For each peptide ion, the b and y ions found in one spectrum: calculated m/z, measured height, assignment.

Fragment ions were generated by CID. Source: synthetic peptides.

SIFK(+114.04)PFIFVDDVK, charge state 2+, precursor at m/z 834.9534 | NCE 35
348.1918 3 b_3
361.2082 3 y_3
476.2351 6 y_4
540.2922 1 y_9++
547.8053 3 b_8++
575.3035 3 y_5
590.3297 24 b_4
597.3395 4 b_9++
654.8530 1 b_10++
661.3611 28 y_10++
687.3824 4 b_5
712.3665 2 b_11++
722.3719 14 y_6
734.8954 62 y_11++
761.9006 2 b_12++
791.4374 6 y_12++
947.5349 8 b_7
982.5244 3 y_8
1079.5771 100 y_9
1094.6033 2 b_8
1193.6718 3 b_9
1308.6987 2 b_10
1321.7151 3 y_10
1423.7256 2 b_11
1468.7834 1 y_11
1522.7941 2 b_12

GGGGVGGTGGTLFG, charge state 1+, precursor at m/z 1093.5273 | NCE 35
543.2521 3 b_8
551.2824 3 y_6
652.3301 10 y_7
709.3515 47 y_8
758.3428 10 b_11
766.3730 47 y_9
865.4414 10 y_10
871.4268 47 b_12
922.4629 13 y_11
979.4843 23 y_12
1018.4952 100 b_13

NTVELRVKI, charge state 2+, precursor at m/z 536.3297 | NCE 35
216.0979 16 b_2
258.1868 2 y_4++
260.1969 16 y_2
314.7289 2 y_5++
315.1663 7 b_3
357.2007 4 b_6++
359.2653 4 y_3
406.7349 4 b_7++
428.7844 22 y_7++
444.2089 9 b_4
470.7823 42 b_8++
479.3082 100 y_8++
515.3664 16 y_4
628.4504 20 y_5
713.3940 7 b_6
757.4930 33 y_6
812.4625 20 b_7
856.5615 27 y_7
940.5574 4 b_8

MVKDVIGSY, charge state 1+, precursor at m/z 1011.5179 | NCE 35
359.2112 3 b_3
439.2187 3 y_4
474.2381 17 b_4
538.2871 2 y_5
573.3065 46 b_5
653.3141 3 y_6
686.3906 100 b_6
743.4120 38 b_7
781.4091 33 y_7
830.4440 94 b_8
880.4775 3 y_8

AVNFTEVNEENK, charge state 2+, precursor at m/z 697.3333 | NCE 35
261.1557 9 y_2
285.1557 18 b_3
390.1983 14 y_3
432.2242 21 b_4
519.2409 21 y_4
533.2719 17 b_5
555.2591 3 y_9++
612.2806 77 y_10++
633.2839 71 y_5
661.8148 7 y_11++
662.3144 36 b_6
732.3522 59 y_6
761.3828 33 b_7
861.3948 67 y_7
875.4258 9 b_8
962.4425 100 y_8
1004.4683 15 b_9
1109.5110 30 y_9
1133.5110 11 b_10
1223.5538 31 y_10
1247.5538 7 b_11

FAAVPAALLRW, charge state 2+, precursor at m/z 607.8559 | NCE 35
205.0972 3 y_1
219.1128 6 b_2
290.1499 18 b_3
361.1983 23 y_2
389.2183 25 b_4
413.7503 4 y_7++
463.2845 2 y_8++
474.2823 4 y_3
505.8109 16 b_10++
557.3082 2 b_6
587.3664 3 y_4
628.3453 1 b_7
658.4035 2 y_5
729.4406 1 y_6
741.4294 3 b_8
826.4934 100 y_7
854.5134 4 b_9
925.5618 3 y_8
996.5989 5 y_9
1010.6146 9 b_10

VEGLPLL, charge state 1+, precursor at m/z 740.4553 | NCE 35
229.1183 2 b_2
245.1860 2 y_2
286.1397 3 b_3
342.2387 100 y_3
399.2238 7 b_4
455.3228 2 y_4
496.2766 7 b_5
512.3442 6 y_5
609.3607 50 b_6
641.3868 1 y_6

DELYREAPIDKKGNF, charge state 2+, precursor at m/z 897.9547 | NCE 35
358.1609 1 b_3
411.2294 2 y_7++
465.2456 18 y_4
593.3406 44 y_5
637.8462 2 y_11++
665.8355 2 b_11++
677.3253 4 b_5
708.3675 9 y_6
719.3779 3 y_12++
729.8830 34 b_12++
758.3937 12 b_13++
775.9199 16 y_13++
806.3679 19 b_6
815.4152 37 b_14++
840.4412 41 y_14++
877.4050 38 b_7
918.5043 17 y_8
974.4578 1 b_8
989.5414 7 y_9
1087.5419 30 b_9
1118.5841 2 y_10
1202.5688 100 b_10
1274.6852 2 y_11
1330.6637 27 b_11
1458.7587 1 b_12

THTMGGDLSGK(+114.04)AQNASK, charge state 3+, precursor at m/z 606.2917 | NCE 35
234.1448 8 y_2
239.1139 29 b_2
305.1819 6 y_3
340.1616 4 b_3
350.6396 1 b_7++
407.1816 3 b_8++
419.2249 15 y_4
430.7329 13 y_7++
450.6976 6 b_9++
459.2436 34 y_8++
471.2020 2 b_4
479.2084 1 b_10++
502.7596 29 y_9++
528.2235 3 b_5
547.2834 21 y_5
559.3016 67 y_10++
585.2449 15 b_6
600.2773 20 b_11++
616.8151 3 y_11++
618.3206 45 y_6
635.7959 6 b_12++
645.3259 4 y_12++
673.8366 19 y_13++
700.2719 28 b_7
739.3568 39 y_14++
756.8466 5 b_14++
789.8807 100 y_15++
792.3652 9 b_15++
813.3560 14 b_8
835.8812 6 b_16++
858.4101 1 y_16++
860.4584 6 y_7
900.3880 12 b_9
917.4799 12 y_8
957.4095 5 b_10
1004.5120 8 y_9
1117.5961 1 y_10
1346.6659 1 y_13